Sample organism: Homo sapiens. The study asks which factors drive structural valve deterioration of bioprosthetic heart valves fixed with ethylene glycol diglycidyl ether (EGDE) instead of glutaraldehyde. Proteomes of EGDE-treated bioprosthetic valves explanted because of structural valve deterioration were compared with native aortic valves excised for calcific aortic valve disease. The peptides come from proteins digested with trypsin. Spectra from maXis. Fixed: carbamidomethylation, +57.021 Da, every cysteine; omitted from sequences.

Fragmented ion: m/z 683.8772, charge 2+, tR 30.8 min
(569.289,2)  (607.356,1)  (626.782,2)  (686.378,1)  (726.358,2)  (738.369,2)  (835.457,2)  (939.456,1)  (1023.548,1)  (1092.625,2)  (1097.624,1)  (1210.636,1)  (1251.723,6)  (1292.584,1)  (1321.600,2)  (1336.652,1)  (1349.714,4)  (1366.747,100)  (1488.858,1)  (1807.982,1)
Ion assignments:
m/z 607.36: y5
m/z 835.46: y7 +VE
m/z 1251.72: y10 +LFR
m/z 1366.75: p
Proposed sequence: DLFRVEYVIGR
Probability correct: 0.90
Lower-ranked matches: none
Mods: none
Theoretical neutral mass: 1365.7405 Da
Mass error: -0.5 ppm
Explained intensity: 81%
Bond coverage: 3 of 10
Protein: Coagulation factor XIII A chain (F13A1, P00488)
Location: 98-108
Protein's organism: Homo sapiens
Stretches of unproven order: L2-R4, V5-E6, Y7-R11